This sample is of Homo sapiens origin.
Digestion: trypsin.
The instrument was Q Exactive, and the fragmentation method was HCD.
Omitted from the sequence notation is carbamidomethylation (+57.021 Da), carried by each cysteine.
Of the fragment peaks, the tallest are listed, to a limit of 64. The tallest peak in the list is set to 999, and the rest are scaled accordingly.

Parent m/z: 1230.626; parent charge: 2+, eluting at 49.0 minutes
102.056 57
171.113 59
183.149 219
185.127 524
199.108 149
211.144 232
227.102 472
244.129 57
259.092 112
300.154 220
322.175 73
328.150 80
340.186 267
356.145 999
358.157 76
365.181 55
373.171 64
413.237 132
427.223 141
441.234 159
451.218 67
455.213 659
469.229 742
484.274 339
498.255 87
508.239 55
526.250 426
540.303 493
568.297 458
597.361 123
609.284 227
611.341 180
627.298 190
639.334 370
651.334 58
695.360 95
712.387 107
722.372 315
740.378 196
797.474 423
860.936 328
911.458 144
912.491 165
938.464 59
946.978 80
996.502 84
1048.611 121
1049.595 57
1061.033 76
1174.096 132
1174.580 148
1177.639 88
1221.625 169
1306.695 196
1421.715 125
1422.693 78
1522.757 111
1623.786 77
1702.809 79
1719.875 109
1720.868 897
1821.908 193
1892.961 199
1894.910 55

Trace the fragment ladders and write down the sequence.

The uncharged mass of the precursor at m/z 1230.626 (2+) is 2459.237 Da.

The y ions, taken from the C-terminus, build up from water plus a proton (19.018):
y1 185.127: +166.109 = R(+10.01)
y2 300.154: +115.027 = D
y3 413.237: +113.083 = L/I
y4 484.274: +71.037 = A
y5 597.361: +113.087 = L/I
y7 797.474: +200.113 = maybe L/I + S, or T + V; order not shown
y8 912.491: +115.017 = D
y9 1048.611: +136.120 = K(+8.01)
y10 1177.639: +129.028 = E
y11 1306.695: +129.056 = E
y12 1421.715: +115.020 = D
y13 1522.757: +101.042 = T
y15 1720.868: +198.111 = maybe P + T; order not shown
y16 1821.908: +101.040 = T
y17 1892.961: +71.053 = A
From the last y ion to the intact peptide (MH+): 567.28 = an unread stretch

Series: b; read from: N-terminus; start: a proton (1.007):
b2 211.144: +210.137 = maybe L/I + P; order not shown
b3 340.186: +129.042 = E
b4 469.229: +129.043 = E
b5 568.297: +99.068 = V
b6 639.334: +71.037 = A
b7 740.378: +101.044 = T

Reading, N- to C-terminus: <210.137>EEVAT<198.111>TDEEK[Label:13C(6)15N(2)]D<200.113>LALDR[Label:13C(6)15N(4)] (unresolved stretches are given as masses). L = Leu or Ile.

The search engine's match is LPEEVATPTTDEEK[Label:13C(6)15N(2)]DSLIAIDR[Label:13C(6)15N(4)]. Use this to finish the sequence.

Gap 210.137 -> LP (210.137)
Gap 198.111 -> PT (198.100)
Gap 200.113 -> SL (200.116)
Peptide mass: 2459.240 Da (calculated).

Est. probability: 0.99
Marked peaks:
- y1, 185.13
- y2, 300.15
- y3, 413.24
- y4, 484.27
- y5, 597.36
- y7, 797.47
- y8, 912.49
- y9, 1048.61
- y10, 1177.64
- y11, 1306.70
- y12, 1421.72
- y13, 1522.76
- y15, 1720.87
- y15 2+, 860.94
- y16, 1821.91
- y16 2+, 911.46
- y17, 1892.96
- y17 2+, 946.98
- y18 2+, 996.50
- y19 2+, 1061.03
- b2, 211.14
- b3, 340.19
- b4, 469.23
- b5, 568.30
- b6, 639.33
- b7, 740.38
- y17-NH3 2+, 938.46
- b3-H2O, 322.18
- b4-H2O, 451.22
- b7-H2O, 722.37
- a2, 183.15
- a4, 441.23
- a5, 540.30
- a6, 611.34
- a7, 712.39
- p-H2O 2+, 1221.63
- internal VA, 171.11
- internal TP, 199.11
- internal PE, 227.10
- internal EE, 259.09
- internal PEE, 356.15
- internal EEV, 358.16
- internal PEEV, 455.21
- internal PEEVA, 526.25
- internal PEEVAT, 627.30
- imm E, 102.06